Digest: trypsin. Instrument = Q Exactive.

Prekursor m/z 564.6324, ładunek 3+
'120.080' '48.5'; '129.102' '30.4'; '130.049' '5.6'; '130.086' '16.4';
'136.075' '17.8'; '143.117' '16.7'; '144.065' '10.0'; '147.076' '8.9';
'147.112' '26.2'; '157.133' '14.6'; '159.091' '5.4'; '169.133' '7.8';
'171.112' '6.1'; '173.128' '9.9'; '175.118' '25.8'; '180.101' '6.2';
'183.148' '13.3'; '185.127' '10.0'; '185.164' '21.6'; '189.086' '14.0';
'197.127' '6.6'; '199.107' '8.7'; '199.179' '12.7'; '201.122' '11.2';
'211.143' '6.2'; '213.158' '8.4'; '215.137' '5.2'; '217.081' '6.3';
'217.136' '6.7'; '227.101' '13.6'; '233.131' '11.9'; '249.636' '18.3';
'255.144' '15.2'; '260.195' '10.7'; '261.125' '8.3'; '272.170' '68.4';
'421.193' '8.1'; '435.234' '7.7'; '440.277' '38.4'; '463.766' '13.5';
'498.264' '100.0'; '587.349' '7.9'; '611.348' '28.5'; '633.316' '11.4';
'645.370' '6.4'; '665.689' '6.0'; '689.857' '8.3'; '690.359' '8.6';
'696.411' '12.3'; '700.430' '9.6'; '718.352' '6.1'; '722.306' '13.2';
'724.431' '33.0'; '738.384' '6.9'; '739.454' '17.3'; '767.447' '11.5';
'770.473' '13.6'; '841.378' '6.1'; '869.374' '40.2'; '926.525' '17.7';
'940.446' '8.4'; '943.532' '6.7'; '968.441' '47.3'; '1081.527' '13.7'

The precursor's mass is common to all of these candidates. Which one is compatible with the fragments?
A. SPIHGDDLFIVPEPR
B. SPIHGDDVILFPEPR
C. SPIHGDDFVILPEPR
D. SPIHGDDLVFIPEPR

C. Matched b and y ions by option: 6 for A, 6 for B, 11 for C and 8 for D.

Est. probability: 0.99
Assignments:
mz,ion
120.08,F immonium
175.12,y1
183.15,int(PI-CO)
185.16,int(VI-CO)
199.11,int(PE-CO)
211.14,int(PI)
213.16,int(VI)
227.10,int(PE)
249.64,y4²⁺
255.14,y2-NH3
272.17,y2
435.23,b4
498.26,y4
611.35,y5
722.31,b7
724.43,y6
841.38,a8
869.37,b8
940.45,a9
968.44,b9
1081.53,b10